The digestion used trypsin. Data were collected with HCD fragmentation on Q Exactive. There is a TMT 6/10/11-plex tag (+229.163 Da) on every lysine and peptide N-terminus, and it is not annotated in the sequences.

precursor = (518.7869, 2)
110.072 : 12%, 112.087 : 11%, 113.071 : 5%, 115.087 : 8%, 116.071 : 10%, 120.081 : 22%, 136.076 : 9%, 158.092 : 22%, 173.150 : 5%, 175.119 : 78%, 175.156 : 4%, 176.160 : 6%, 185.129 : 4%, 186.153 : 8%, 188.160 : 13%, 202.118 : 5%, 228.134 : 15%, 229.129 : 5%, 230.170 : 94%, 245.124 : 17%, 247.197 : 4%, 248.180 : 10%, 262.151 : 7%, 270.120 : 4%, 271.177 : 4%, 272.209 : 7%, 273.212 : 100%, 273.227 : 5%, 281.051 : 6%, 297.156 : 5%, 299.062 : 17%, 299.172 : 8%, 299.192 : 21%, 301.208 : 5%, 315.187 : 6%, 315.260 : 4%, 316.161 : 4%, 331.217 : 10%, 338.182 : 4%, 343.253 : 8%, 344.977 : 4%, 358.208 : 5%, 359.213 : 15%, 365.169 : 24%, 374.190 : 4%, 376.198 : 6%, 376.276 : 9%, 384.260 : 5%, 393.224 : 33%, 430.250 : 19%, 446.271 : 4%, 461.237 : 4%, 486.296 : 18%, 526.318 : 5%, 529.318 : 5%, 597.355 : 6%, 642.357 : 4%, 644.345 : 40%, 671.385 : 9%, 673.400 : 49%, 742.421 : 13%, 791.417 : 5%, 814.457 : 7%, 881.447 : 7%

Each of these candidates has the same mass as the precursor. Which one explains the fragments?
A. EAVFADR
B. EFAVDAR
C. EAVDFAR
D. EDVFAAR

Answer: C
b and y ions matched to peaks: 4 for A, 3 for B, 7 for C and 3 for D.

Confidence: almost certain, 98%
Matched peaks: y1 (175.119), y3 (393.224), b1 (359.213), b2 (430.250), b3 (529.318), b4 (644.345), b5 (791.417), y1-NH3 (158.092), y2-NH3 (229.129), y3-NH3 (376.198), a1 (331.217), imm. R-NH3 (112.087), imm. F (120.081), intact tag (230.170)